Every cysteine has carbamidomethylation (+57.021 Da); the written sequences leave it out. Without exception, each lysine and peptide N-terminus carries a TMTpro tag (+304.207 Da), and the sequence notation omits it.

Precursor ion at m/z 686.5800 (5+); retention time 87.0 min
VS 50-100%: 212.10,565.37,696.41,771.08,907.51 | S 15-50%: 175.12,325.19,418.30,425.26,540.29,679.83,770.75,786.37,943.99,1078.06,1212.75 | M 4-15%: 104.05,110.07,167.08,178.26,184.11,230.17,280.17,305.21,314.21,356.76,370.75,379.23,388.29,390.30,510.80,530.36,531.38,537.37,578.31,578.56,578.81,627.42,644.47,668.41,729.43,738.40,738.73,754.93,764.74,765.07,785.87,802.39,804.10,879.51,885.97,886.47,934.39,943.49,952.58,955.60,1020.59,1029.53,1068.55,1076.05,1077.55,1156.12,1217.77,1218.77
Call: LFMPNLVPPKIPDGERVDFDDIHR [99%]
Molecular formula: C144[13C]14H248N36[15N]4O42S | Theoretical neutral mass: 3427.8572 Da | Precursor error: +1.9 ppm | Bonds covered: 13 of 23 | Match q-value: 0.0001 | Source protein: Troponin T, cardiac muscle (Tnnt2, P50752) | Protein's organism: Mus musculus | Precursor neutral mass: 3427.864 Da | Residues whose order the peaks leave open: P4-N5, P9-I11, P12-D13, G14-D18, F19-D20, I22-H23
What each peak is:
175.12 y1
425.26 y3
540.29 y4
802.39 y6
679.83 y11^2
785.87 y13^2
738.40 y16^3
770.75 y17^3
418.30 b1
565.37 b2
696.41 b3
907.51 b5
1020.59 b6
390.30 a1
537.37 a2
668.41 a3
879.51 a5
184.11 PN-CO internal
212.10 PN internal
325.19 PNL internal
530.36 PK internal
627.42 PPK internal
952.58 PPKIPD internal
104.05 imm M
110.07 imm H
305.21 intact tag
738.73 y16^3 iso1
771.08 y17^3 iso1
786.37 y13^2 iso1

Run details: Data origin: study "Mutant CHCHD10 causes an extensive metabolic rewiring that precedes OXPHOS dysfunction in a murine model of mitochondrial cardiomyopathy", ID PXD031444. The specimen is from Mus musculus. Proteolytic enzyme: trypsin. Acquisition details: instrument Orbitrap Fusion Lumos, fragmentation HCD.